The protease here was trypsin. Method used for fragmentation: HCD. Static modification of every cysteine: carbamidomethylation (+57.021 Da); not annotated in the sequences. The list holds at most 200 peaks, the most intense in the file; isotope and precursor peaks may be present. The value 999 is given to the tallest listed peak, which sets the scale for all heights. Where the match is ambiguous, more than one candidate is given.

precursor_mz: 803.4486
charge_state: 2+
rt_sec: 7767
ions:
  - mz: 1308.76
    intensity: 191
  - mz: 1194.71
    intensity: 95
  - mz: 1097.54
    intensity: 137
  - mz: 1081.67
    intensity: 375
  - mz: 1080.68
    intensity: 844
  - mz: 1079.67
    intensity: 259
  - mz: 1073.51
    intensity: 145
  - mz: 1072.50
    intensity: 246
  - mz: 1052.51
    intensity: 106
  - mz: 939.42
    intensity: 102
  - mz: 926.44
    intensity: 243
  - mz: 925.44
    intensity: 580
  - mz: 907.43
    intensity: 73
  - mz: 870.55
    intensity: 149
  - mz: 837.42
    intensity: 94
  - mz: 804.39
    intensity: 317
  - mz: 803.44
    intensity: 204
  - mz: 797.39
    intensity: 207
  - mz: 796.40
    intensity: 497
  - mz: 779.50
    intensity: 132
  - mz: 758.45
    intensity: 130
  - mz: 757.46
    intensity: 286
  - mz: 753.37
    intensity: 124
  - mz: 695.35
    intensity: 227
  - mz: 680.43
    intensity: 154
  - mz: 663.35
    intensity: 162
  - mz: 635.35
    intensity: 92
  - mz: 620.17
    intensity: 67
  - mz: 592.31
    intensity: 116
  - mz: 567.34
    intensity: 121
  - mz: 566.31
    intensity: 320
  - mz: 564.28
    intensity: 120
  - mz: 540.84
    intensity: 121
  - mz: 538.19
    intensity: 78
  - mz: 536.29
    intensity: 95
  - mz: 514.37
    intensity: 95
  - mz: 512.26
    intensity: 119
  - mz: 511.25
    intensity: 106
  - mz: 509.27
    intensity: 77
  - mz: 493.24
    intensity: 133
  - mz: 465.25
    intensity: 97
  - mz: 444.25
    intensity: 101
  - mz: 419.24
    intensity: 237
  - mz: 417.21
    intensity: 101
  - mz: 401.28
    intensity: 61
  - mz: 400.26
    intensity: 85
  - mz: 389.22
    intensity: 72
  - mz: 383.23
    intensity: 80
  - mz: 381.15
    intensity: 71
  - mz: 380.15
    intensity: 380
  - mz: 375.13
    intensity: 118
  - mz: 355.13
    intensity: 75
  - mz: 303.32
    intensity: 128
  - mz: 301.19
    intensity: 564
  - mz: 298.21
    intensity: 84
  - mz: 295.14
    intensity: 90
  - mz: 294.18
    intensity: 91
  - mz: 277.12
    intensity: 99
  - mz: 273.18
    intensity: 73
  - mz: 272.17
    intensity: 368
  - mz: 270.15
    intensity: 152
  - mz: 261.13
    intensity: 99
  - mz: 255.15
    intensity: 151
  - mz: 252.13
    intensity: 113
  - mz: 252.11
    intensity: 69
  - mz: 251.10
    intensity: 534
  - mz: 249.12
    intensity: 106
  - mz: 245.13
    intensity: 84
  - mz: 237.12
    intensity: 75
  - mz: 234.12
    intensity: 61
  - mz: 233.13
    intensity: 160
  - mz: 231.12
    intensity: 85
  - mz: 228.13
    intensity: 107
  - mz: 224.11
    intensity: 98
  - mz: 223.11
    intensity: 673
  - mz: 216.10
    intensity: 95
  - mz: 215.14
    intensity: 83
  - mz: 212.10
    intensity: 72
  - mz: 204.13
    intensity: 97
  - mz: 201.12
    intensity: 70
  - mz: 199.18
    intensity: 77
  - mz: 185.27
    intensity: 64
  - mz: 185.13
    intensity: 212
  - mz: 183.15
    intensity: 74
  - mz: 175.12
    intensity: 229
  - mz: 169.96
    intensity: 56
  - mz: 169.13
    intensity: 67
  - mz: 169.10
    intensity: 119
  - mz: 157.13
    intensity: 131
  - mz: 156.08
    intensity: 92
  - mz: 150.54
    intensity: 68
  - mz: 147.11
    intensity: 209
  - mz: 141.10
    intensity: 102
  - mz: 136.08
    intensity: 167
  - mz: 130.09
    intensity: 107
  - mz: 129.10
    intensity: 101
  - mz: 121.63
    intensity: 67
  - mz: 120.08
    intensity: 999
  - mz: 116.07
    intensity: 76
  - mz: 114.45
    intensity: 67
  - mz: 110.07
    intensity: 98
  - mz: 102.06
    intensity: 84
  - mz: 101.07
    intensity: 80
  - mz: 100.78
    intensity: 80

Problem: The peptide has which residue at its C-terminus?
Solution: Lysine [K].

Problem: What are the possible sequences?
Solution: SYEFPATLIALVPGK
Conf.: 0.99
Other candidates: nothing close

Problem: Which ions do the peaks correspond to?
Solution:
y1+ +K	147.11
y2+ +G	204.13
y3+ +P	301.19
y4+ +V	400.26
y11+	1079.67
b2+ +SY	251.10
b3+ +E	380.15
y1-H2O+	129.10
y1-NH3+	130.09
y4-NH3+	383.23
y6-NH3+	567.34
y7-NH3+	680.43
a2+	223.11
internal LIA	298.21
internal FPAT	417.21
Imm-E	102.06
Imm-F	120.08
Imm-Y	136.08
a2+ isotope	224.11
b2+ isotope	252.11
b3+ isotope	381.15

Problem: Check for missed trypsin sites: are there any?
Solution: Zero missed sites.

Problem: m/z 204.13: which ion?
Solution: m/z: 204.13 | Ion: y2+ | Description: the last 2 residues (GK), charge 1+

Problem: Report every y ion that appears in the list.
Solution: y1, y2, y3, y4 and y11.